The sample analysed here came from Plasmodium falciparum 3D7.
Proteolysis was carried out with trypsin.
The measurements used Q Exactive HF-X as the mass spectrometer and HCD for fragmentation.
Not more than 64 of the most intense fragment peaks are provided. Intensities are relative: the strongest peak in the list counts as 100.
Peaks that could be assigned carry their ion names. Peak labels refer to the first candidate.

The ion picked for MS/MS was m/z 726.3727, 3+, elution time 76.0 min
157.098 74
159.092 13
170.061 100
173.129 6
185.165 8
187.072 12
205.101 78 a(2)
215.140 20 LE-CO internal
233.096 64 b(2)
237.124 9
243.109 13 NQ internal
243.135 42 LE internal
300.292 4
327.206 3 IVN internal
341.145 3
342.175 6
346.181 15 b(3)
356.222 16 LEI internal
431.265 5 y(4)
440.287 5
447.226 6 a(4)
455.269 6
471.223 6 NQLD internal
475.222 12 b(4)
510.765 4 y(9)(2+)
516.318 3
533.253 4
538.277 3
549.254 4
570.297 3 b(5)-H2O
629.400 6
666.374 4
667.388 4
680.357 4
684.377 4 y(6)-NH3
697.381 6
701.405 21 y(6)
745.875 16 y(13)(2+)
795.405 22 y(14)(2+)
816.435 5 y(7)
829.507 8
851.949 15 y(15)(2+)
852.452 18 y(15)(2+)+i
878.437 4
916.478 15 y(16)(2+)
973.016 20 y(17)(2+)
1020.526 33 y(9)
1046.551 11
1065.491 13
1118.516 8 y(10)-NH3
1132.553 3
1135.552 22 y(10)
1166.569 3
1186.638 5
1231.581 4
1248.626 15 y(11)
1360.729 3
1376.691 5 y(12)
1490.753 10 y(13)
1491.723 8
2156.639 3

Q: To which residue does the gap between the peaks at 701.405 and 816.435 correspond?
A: The observed gap, 115.030, agrees with the residue mass of aspartate (D), 115.027.

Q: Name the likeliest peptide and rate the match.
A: TMLEIVNQLDGFDNRGNIK
Certainty: 99%